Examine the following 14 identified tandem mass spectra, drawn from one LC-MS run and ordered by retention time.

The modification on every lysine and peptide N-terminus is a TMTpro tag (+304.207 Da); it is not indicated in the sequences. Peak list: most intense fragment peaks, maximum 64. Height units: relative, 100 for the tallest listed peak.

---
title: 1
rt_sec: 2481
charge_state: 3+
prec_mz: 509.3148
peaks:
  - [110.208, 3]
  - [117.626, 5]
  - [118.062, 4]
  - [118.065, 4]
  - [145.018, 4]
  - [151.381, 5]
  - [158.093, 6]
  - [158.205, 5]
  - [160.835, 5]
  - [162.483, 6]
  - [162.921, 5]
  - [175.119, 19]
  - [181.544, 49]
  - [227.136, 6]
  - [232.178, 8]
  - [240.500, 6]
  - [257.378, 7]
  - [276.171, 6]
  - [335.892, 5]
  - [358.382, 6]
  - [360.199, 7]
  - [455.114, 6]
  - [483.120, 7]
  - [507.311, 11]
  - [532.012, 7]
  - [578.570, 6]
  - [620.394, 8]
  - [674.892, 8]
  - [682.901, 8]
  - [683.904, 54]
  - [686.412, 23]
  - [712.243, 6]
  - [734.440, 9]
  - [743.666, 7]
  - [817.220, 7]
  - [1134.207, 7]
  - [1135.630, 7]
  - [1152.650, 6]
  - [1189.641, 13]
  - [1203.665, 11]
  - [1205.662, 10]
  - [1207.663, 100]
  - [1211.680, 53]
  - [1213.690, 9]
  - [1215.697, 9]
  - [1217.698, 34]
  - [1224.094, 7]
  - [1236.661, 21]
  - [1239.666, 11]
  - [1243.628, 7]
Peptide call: TTINKNAR
Match probability: 90%
Next best: none in contention
Mods: only the fixed ones | Share of listed intensity explained: 9% | Protein: Large ribosomal subunit protein eL28 (Rpl28, P41105) | Order not shown by the fragments: T1-T2, N6-A7
Peaks accounted for:
- 158.093: y1-NH3
- 175.119: y1
- 360.199: y3
- 507.311: b2
- 620.394: b3
- 734.440: b4

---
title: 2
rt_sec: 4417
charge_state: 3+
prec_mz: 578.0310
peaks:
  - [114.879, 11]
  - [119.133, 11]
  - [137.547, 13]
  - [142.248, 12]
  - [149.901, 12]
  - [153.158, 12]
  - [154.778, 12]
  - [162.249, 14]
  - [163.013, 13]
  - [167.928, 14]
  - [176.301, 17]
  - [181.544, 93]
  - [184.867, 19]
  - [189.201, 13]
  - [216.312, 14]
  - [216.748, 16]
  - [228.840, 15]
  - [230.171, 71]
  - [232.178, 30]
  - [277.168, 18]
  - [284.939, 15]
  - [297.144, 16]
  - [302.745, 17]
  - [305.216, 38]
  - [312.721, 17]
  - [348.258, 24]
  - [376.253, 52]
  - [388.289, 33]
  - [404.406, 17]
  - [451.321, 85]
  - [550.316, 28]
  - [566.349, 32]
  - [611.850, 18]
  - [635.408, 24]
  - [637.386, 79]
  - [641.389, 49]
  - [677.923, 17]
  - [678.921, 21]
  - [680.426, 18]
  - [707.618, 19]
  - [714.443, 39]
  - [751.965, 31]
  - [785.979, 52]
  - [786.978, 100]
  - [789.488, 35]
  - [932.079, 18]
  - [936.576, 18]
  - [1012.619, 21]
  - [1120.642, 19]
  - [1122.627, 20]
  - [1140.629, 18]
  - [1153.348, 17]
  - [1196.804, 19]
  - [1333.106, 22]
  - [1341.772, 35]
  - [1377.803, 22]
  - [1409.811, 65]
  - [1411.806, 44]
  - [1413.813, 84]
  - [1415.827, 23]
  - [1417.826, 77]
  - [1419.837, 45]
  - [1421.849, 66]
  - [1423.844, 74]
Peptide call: ASSLKADK
Match probability: 99%
Next best: none in contention
Mods: only the fixed ones | Share of listed intensity explained: 21% | Protein: Inositol polyphosphate-4-phosphatase type I A (Inpp4a, Q9EPW0) | Order not shown by the fragments: L4-K5
Peaks accounted for:
- 305.216: cleaved tag
- 348.258: a1
- 376.253: b1
- 451.321: y1
- 550.316: b3
- 566.349: y2
- 635.408: y6²⁺
- 637.386: y3
- 641.389: b7²⁺
- 678.921: y7²⁺

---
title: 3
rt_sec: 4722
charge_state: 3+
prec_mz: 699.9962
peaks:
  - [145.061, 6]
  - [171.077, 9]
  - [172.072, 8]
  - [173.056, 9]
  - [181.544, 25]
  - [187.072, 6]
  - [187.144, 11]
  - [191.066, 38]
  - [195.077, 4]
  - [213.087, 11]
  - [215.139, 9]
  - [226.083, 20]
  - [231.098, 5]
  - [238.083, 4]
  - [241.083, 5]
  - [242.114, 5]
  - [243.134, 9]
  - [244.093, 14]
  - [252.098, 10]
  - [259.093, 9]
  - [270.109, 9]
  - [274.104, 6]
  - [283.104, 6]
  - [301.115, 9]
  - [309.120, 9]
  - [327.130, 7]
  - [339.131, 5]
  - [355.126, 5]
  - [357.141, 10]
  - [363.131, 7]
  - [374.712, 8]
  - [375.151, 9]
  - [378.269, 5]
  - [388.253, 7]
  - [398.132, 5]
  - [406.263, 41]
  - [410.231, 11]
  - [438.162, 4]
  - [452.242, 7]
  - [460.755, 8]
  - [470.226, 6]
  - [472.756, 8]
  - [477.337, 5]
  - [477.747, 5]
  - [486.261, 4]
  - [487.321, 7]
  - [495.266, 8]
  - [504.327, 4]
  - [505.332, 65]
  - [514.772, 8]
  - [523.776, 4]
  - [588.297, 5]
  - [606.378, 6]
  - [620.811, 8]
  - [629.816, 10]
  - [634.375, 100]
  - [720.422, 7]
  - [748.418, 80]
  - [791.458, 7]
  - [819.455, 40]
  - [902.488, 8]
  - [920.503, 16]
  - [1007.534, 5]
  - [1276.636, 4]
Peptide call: TVENATSGETLEENGAGD
Match probability: 90%
Next best: none in contention
Mods: only the fixed ones | Share of listed intensity explained: 69% | Protein: Proliferation-associated protein 2G4 (Pa2g4, P50580) | Order not shown by the fragments: G8-A16, G17-D18
Peaks accounted for:
- 145.061: internal SG
- 172.072: internal NG
- 173.056: y2-H2O
- 187.072: internal GE
- 187.144: internal TL-CO
- 191.066: y2
- 213.087: internal ET-H2O
- 215.139: internal TL
- 231.098: internal ET
- 241.083: internal EE-H2O
- 243.134: internal LE
- 244.093: y3-H2O
- 259.093: internal EE
- 274.104: internal SGE
- 301.115: y4-H2O
- 375.151: internal TSGE
- 378.269: a1
- 406.263: b1
- 477.337: a2
- 487.321: b2-H2O
- 505.332: b2
- 606.378: a3
- 634.375: b3
- 720.422: a4
- 748.418: b4
- 791.458: a5
- 819.455: b5
- 902.488: b6-H2O
- 920.503: b6
- 1007.534: b7
- 1276.636: b10-H2O

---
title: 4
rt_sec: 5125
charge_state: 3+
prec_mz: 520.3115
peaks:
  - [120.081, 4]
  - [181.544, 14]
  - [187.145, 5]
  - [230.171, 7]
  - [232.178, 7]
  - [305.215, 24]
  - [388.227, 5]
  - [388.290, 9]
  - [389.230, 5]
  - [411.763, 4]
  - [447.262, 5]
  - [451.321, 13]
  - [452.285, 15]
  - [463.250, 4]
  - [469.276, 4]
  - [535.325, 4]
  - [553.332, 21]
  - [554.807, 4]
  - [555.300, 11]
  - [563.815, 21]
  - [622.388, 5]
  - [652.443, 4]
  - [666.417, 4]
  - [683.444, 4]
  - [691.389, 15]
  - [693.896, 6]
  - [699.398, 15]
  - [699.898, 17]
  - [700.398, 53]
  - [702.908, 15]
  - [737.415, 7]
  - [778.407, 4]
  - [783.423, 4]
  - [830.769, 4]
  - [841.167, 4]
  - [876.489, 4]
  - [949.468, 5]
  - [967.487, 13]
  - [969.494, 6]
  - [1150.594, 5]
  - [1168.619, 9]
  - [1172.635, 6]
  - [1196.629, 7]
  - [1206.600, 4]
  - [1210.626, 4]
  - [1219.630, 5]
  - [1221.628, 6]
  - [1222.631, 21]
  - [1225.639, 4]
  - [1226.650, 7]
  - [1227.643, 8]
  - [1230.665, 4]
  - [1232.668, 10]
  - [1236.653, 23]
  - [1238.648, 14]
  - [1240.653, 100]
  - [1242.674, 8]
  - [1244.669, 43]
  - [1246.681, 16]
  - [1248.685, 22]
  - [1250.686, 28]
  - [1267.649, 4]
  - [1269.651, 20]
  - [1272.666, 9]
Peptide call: FTLRDGNK
Match probability: 90%
Next best: none in contention
Mods: only the fixed ones | Share of listed intensity explained: 16% | Protein: Elongation factor Tu, mitochondrial (Tufm, Q8BFR5) | Order not shown by the fragments: G6-N7
Peaks accounted for:
- 120.081: imm F
- 305.215: cleaved tag
- 411.763: b4²⁺
- 447.262: y5²⁺
- 451.321: y1
- 452.285: b1
- 469.276: b5²⁺
- 535.325: b2-H2O
- 553.332: b2
- 554.807: b7²⁺
- 622.388: y3
- 666.417: b3
- 737.415: y4
- 876.489: y5-NH3

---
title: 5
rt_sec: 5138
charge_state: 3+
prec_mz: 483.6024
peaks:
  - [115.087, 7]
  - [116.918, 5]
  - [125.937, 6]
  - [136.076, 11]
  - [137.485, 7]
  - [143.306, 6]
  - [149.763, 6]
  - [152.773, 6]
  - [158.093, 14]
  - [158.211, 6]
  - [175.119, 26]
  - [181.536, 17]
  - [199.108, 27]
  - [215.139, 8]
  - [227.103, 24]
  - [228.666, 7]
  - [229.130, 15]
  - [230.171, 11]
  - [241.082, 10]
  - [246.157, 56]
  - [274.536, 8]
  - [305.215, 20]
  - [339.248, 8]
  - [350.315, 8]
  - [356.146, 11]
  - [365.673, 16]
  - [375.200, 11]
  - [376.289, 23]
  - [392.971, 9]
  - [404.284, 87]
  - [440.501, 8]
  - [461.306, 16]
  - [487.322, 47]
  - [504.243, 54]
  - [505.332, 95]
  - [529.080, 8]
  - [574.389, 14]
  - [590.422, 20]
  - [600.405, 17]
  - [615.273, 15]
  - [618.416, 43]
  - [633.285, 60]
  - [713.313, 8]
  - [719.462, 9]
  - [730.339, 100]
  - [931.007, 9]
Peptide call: VTLTPEEEAR
Match probability: 99%
Next best: none in contention
Mods: only the fixed ones | Share of listed intensity explained: 81% | Protein: L-lactate dehydrogenase A chain (Ldha, P06151) | Order not shown by the fragments: none
Peaks accounted for:
- 158.093: y1-NH3
- 175.119: y1
- 199.108: internal TP
- 215.139: internal TL
- 227.103: internal PE
- 229.130: y2-NH3
- 246.157: y2
- 305.215: cleaved tag
- 356.146: internal PEE
- 365.673: y6²⁺
- 375.200: y3
- 376.289: a1
- 404.284: b1
- 487.322: b2-H2O
- 504.243: y4
- 505.332: b2
- 590.422: a3
- 600.405: b3-H2O
- 615.273: y5-H2O
- 618.416: b3
- 633.285: y5
- 713.313: y6-NH3
- 719.462: b4
- 730.339: y6

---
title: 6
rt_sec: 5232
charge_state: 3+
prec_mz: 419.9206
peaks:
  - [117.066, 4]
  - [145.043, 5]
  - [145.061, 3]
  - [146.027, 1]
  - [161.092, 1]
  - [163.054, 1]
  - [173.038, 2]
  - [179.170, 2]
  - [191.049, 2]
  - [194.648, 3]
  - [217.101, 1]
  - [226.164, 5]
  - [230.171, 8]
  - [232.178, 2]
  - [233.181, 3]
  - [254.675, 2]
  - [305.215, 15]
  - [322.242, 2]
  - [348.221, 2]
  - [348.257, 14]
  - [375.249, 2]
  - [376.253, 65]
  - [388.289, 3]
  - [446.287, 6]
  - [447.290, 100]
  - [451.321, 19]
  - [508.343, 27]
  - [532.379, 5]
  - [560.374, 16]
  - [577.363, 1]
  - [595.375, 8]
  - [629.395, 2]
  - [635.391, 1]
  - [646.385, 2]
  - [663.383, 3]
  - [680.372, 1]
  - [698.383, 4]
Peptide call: AAICSGK
Match probability: 99%
Next best: none in contention
Mods: only the fixed ones | Share of listed intensity explained: 88% | Order not shown by the fragments: none
Peaks accounted for:
- 117.066: internal SG-CO
- 145.061: internal SG
- 163.054: internal CS-CO
- 173.038: internal CS-H2O
- 191.049: internal CS
- 217.101: internal IC
- 226.164: y1²⁺
- 254.675: y2²⁺
- 305.215: cleaved tag
- 348.257: a1
- 376.253: b1
- 447.290: b2
- 451.321: y1
- 508.343: y2
- 532.379: a3
- 560.374: b3
- 577.363: y3-H2O
- 595.375: y3
- 635.391: a4
- 663.383: b4
- 680.372: y4-H2O
- 698.383: y4

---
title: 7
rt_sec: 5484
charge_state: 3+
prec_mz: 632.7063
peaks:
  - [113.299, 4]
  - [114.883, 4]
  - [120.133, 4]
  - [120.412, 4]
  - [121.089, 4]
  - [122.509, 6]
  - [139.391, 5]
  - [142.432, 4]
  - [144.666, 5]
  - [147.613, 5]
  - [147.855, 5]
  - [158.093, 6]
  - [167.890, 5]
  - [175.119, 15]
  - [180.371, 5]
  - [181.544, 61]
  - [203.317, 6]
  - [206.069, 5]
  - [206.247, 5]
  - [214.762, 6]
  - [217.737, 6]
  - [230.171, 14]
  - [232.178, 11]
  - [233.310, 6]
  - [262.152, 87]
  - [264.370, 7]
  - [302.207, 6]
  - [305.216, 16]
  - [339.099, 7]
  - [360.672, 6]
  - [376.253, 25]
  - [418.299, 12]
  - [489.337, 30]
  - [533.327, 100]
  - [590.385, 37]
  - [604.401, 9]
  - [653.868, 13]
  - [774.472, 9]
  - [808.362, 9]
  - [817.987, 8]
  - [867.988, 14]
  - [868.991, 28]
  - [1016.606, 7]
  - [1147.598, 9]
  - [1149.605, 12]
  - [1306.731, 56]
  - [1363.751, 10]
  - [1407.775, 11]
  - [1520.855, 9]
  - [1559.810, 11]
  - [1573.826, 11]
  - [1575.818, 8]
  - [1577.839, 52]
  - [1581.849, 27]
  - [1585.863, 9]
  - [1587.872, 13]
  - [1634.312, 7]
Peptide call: ALTPSIEAKDSR
Match probability: 99%
Next best: none in contention
Mods: only the fixed ones | Share of listed intensity explained: 38% | Protein: Ataxin-2 (Atxn2, O70305) | Order not shown by the fragments: P4-S5, I6-E7, A8-D10
Peaks accounted for:
- 158.093: y1-NH3
- 175.119: y1
- 262.152: y2
- 305.216: cleaved tag
- 376.253: b1
- 489.337: b2
- 590.385: b3
- 653.868: y9²⁺
- 774.472: b5
- 817.987: b10²⁺
- 1016.606: b7
- 1306.731: y9
- 1407.775: y10
- 1520.855: y11

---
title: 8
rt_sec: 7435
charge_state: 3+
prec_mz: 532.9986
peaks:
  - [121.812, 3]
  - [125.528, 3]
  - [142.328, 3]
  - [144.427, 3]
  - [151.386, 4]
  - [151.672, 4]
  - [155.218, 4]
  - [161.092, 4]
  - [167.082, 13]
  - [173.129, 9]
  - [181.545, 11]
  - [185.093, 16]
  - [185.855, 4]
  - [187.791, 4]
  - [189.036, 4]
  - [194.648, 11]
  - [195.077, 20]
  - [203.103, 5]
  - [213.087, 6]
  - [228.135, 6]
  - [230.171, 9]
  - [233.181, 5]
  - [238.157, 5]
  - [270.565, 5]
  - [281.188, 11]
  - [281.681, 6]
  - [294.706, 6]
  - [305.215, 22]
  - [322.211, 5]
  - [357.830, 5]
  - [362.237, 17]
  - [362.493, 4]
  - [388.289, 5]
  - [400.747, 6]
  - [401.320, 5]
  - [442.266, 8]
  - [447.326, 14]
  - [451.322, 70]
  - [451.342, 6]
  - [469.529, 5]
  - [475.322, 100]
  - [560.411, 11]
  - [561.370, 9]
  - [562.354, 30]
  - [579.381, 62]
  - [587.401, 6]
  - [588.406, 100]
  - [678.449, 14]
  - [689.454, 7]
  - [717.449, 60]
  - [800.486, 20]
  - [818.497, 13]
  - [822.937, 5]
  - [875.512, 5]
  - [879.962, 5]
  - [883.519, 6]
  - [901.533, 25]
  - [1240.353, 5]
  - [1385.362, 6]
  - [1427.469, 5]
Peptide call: GLLETTVQK
Match probability: 99%
Next best: none in contention
Mods: only the fixed ones | Share of listed intensity explained: 71% | Protein: U4/U6.U5 tri-snRNP-associated protein 1 (Sart1, Q9Z315) | Order not shown by the fragments: none
Peaks accounted for:
- 185.093: internal TT-H2O
- 203.103: internal TT
- 228.135: internal VQ
- 281.681: y2-NH3²⁺
- 305.215: cleaved tag
- 362.237: b1
- 447.326: a2
- 451.322: y1
- 475.322: b2
- 560.411: a3
- 561.370: y2-H2O
- 562.354: y2-NH3
- 579.381: y2
- 588.406: b3
- 678.449: y3
- 689.454: a4
- 717.449: b4
- 800.486: b5-H2O
- 818.497: b5
- 901.533: b6-H2O

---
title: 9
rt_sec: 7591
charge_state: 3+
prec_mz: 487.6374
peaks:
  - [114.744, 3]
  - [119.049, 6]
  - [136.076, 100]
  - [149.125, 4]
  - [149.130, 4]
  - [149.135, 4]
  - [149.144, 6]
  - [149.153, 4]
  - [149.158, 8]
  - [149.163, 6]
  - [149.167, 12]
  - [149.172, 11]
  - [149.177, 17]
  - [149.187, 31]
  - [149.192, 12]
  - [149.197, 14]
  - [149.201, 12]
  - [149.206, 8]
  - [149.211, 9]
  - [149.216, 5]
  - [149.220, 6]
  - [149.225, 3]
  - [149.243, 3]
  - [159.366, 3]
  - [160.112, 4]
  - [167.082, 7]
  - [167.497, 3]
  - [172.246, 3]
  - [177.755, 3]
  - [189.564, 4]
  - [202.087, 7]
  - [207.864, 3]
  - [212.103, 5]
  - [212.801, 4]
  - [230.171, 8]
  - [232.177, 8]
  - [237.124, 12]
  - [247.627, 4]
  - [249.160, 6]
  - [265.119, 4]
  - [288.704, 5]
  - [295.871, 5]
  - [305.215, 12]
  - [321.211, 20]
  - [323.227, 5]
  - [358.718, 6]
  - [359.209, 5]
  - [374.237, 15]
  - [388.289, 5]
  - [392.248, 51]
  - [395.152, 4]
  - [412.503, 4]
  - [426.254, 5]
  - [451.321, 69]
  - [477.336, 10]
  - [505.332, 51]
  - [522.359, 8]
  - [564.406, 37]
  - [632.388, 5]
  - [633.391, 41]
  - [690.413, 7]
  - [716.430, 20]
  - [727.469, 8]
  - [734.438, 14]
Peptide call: SLQTYLK
Match probability: 98%
Next best: none in contention
Mods: only the fixed ones | Share of listed intensity explained: 54% | Protein: CLIP-associating protein 2 (Clasp2, Q8BRT1) | Order not shown by the fragments: none
Peaks accounted for:
- 136.076: imm Y
- 237.124: internal TY-CO
- 265.119: internal TY
- 305.215: cleaved tag
- 392.248: b1
- 451.321: y1
- 477.336: a2
- 505.332: b2
- 564.406: y2
- 633.391: b3
- 716.430: b4-H2O
- 727.469: y3
- 734.438: b4

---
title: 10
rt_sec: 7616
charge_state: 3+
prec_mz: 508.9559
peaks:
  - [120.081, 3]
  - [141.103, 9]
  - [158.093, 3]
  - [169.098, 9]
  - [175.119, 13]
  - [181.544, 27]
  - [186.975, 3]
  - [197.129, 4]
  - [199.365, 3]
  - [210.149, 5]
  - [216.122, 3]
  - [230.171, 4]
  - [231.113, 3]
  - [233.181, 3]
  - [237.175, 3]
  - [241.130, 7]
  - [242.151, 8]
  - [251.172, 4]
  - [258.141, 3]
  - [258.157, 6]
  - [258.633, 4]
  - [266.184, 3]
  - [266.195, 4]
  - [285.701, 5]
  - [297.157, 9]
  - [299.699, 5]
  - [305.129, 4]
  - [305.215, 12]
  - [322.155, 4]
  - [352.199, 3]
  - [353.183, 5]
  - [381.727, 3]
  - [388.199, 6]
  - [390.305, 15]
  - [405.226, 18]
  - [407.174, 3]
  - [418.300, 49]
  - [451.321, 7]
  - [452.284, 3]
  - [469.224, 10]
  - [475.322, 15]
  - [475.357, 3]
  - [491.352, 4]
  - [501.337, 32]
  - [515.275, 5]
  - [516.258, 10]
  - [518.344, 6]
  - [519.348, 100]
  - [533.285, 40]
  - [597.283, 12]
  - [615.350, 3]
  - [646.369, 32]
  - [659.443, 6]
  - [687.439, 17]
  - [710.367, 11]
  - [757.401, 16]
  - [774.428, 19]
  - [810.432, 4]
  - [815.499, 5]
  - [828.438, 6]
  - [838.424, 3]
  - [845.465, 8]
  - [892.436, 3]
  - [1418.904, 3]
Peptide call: LTPAQLQFM[+15.9949]R
Match probability: 99%
Next best: none in contention
Mods: oxidation on M9 | Share of listed intensity explained: 71% | Protein: Cytochrome c oxidase assembly factor 3 homolog, mitochondrial (Coa3, Q9D2R6) | Order not shown by the fragments: P3-A4
Peaks accounted for:
- 120.081: imm F
- 141.103: internal PA-CO
- 158.093: y1-NH3
- 169.098: internal PA
- 175.119: y1
- 242.151: internal QL
- 258.157: y2-CH4SO
- 297.157: internal PAQ
- 305.129: y2-NH3
- 305.215: cleaved tag
- 322.155: y2
- 390.305: a1
- 405.226: y3-CH4SO
- 418.300: b1
- 469.224: y3
- 491.352: a2
- 501.337: b2-H2O
- 519.348: b2
- 533.285: y4-CH4SO
- 597.283: y4
- 646.369: y5-CH4SO
- 659.443: a4
- 687.439: b4
- 710.367: y5
- 774.428: y6-CH4SO
- 815.499: b5
- 838.424: y6
- 845.465: y7-CH4SO
- 892.436: y7-NH3

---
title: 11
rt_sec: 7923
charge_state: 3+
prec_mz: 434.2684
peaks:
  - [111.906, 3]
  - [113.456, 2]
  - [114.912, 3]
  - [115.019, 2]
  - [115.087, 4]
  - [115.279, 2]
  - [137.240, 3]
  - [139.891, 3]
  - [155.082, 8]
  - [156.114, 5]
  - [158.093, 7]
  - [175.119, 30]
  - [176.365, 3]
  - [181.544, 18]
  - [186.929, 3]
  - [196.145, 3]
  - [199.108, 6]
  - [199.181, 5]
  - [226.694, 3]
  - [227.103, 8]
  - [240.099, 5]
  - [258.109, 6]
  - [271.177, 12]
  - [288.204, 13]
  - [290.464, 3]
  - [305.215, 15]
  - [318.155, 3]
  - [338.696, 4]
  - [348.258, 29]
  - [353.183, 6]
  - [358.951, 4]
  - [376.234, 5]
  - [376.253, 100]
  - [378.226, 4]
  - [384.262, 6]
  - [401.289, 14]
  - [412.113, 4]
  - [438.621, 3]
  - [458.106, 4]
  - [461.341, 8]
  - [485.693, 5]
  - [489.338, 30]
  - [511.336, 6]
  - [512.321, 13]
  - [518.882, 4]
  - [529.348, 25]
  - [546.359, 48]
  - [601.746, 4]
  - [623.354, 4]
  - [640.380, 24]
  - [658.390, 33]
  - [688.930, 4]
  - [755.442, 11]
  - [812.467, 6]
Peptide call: ALGPEQLLR
Match probability: 99%
Next best: none in contention
Mods: only the fixed ones | Share of listed intensity explained: 80% | Protein: Guanine nucleotide-binding protein-like 1 (Gnl1, P36916) | Order not shown by the fragments: none
Peaks accounted for:
- 155.082: internal GP
- 158.093: y1-NH3
- 175.119: y1
- 199.108: internal PE-CO
- 227.103: internal PE
- 240.099: internal EQ-H2O
- 258.109: internal EQ
- 271.177: y2-NH3
- 288.204: y2
- 305.215: cleaved tag
- 348.258: a1
- 376.253: b1
- 378.226: y6²⁺
- 384.262: y3-NH3
- 401.289: y3
- 461.341: a2
- 489.338: b2
- 511.336: y4-H2O
- 512.321: y4-NH3
- 529.348: y4
- 546.359: b3
- 640.380: y5-H2O
- 658.390: y5
- 755.442: y6
- 812.467: y7

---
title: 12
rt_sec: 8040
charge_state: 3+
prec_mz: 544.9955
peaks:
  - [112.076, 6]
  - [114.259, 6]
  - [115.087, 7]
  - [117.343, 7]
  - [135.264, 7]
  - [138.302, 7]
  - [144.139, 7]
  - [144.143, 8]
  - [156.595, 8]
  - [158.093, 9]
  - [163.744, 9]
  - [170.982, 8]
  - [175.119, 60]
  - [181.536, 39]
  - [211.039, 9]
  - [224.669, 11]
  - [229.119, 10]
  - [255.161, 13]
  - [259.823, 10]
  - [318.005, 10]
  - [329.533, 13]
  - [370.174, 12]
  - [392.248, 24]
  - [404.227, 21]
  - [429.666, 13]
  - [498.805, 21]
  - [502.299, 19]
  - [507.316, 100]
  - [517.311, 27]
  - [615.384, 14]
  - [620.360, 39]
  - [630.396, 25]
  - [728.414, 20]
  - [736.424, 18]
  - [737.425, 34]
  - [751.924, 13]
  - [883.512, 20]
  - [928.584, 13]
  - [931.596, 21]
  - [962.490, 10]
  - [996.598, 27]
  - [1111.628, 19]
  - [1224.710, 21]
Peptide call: SIDLNRLITQR
Match probability: 99%
Next best: none in contention
Mods: only the fixed ones | Share of listed intensity explained: 57% | Order not shown by the fragments: I2-D3, L4-R6, T9-Q10
Peaks accounted for:
- 158.093: y1-NH3
- 175.119: y1
- 229.119: internal ID
- 392.248: b1
- 404.227: y3
- 498.805: y8-NH3²⁺
- 502.299: b6²⁺
- 507.316: y8²⁺
- 517.311: y4
- 615.384: b8²⁺
- 620.360: b3
- 630.396: y5
- 883.512: y7-NH3
- 996.598: y8-NH3
- 1111.628: y9-NH3
- 1224.710: y10-NH3

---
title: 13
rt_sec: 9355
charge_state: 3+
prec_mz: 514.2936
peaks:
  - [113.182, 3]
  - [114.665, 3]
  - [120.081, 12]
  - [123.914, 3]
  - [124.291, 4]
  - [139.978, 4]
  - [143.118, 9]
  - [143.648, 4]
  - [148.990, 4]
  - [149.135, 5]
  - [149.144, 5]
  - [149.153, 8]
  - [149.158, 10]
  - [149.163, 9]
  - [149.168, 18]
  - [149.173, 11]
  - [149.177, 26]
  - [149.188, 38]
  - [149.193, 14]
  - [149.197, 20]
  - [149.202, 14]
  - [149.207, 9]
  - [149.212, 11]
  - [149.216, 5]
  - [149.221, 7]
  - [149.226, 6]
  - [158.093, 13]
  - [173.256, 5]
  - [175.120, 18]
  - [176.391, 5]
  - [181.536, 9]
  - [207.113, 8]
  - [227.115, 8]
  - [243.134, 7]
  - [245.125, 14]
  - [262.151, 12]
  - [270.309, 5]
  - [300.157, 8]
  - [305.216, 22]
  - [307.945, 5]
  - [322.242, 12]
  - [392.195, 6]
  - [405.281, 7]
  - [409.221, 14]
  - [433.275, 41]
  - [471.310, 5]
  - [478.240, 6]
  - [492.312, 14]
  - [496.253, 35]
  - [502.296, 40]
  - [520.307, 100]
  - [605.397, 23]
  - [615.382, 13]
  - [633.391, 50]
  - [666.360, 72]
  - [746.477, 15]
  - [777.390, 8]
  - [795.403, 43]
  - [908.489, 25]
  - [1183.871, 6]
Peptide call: QSILEGLSFSR
Match probability: 99%
Next best: none in contention
Mods: only the fixed ones | Share of listed intensity explained: 66% | Protein: Constitutive coactivator of PPAR-gamma-like protein 1 (FAM120A, Q6A0A9) | Order not shown by the fragments: G6-L7
Peaks accounted for:
- 120.081: imm F
- 158.093: y1-NH3
- 175.120: y1
- 243.134: internal LE
- 245.125: y2-NH3
- 262.151: y2
- 300.157: internal LEG
- 305.216: cleaved tag
- 392.195: y3-NH3
- 405.281: a1
- 409.221: y3
- 433.275: b1
- 478.240: y4-H2O
- 492.312: a2
- 496.253: y4
- 502.296: b2-H2O
- 520.307: b2
- 605.397: a3
- 615.382: b3-H2O
- 633.391: b3
- 666.360: y6
- 746.477: b4
- 777.390: y7-H2O
- 795.403: y7
- 908.489: y8

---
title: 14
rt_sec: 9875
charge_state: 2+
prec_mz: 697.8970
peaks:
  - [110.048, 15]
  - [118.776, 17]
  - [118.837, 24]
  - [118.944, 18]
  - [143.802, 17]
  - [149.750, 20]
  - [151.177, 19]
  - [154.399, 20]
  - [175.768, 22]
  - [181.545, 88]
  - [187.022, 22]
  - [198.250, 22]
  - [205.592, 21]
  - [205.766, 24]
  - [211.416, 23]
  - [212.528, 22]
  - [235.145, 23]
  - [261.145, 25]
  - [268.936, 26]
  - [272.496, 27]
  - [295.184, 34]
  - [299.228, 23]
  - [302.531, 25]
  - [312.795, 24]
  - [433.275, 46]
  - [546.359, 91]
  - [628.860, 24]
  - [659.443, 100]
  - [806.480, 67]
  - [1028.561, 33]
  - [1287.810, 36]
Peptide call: QLLM[+15.9949]LQSLE
Match probability: 99%
Next best: none in contention
Mods: oxidation on M4 | Share of listed intensity explained: 33% | Protein: AP-2 complex subunit sigma (Ap2s1, P62743) | Order not shown by the fragments: L5-S7, L8-E9
Peaks accounted for:
- 261.145: y2
- 433.275: b1
- 546.359: b2
- 659.443: b3
- 806.480: b4

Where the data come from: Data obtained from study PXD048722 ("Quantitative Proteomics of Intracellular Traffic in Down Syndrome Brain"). The sample derives from Mus musculus. Cortex synaptic (Triton-insoluble) fraction; urea/thiourea extraction, barocycler trypsin digestion, TMTpro 16plex labelling, high-pH reversed-phase fractionation with concatenation; nanoLC C18 on Orbitrap Eclipse with FAIMS (CV -45/-60/-75), HCD MS2. Recorded for this sample: strain: Ts65Dn x B6C3F1 offspring; material: cerebral cortex synaptic fraction; extract: Triton-insoluble synaptic fraction. Digested with trypsin.